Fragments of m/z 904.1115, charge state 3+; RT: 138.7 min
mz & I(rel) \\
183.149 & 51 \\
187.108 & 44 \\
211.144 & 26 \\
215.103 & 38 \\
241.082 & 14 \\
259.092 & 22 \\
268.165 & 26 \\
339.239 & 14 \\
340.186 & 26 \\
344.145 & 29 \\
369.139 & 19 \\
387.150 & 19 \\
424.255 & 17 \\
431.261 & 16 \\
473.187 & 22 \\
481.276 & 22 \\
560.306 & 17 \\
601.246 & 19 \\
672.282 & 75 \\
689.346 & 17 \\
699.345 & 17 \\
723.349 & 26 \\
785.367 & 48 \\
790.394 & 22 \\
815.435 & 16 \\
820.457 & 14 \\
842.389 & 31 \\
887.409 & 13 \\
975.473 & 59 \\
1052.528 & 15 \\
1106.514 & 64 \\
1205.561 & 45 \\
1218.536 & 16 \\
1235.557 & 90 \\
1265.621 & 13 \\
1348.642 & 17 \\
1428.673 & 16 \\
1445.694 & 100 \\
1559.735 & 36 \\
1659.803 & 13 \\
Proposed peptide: DVEEQALGPIVNPIEMANTEENAVK, almost certain, 99%
Calculated monoisotopic mass: 2709.3167 Da
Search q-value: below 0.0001
From protein: Cytochrome c peroxidase (cpx, O66533)
Order taken from the database: D1-V2, P9-I10, A17-N18, N22-K25
Annotation: 183.149: internal-PI-28 | 187.108: a2 | 211.144: internal-PI | 215.103: b2 | 241.082: internal-EE-18 | 259.092: internal-EE | 268.165: internal-LGP | 340.186: internal-PIE | 344.145: b3 | 369.139: internal-EEQ-18 | 387.150: internal-EEQ | 424.255: internal-PIVN | 431.261: y4 | 473.187: b4 | 560.306: y5 | 601.246: b5 | 672.282: b6 | 689.346: y6 | 723.349: y13^2 | 785.367: b7 | 790.394: y7 | 842.389: b8 | 887.409: y8-17 | 975.473: y9 | 1052.528: b10 | 1106.514: y10 | 1218.536: y11-17 | 1235.557: y11 | 1348.642: y12 | 1428.673: y13-17 | 1445.694: y13 | 1559.735: y14

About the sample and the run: Species of origin: Aquifex aeolicus. The sample: strain: VF5; material: cells; medium: SME mineral medium with thiosulfate under H2/CO2; time: late exponential phase; extract: total protein extract (5% SDS), S-Trap digestion. Digestion: trypsin. Instrument and fragmentation method: Q Exactive, HCD.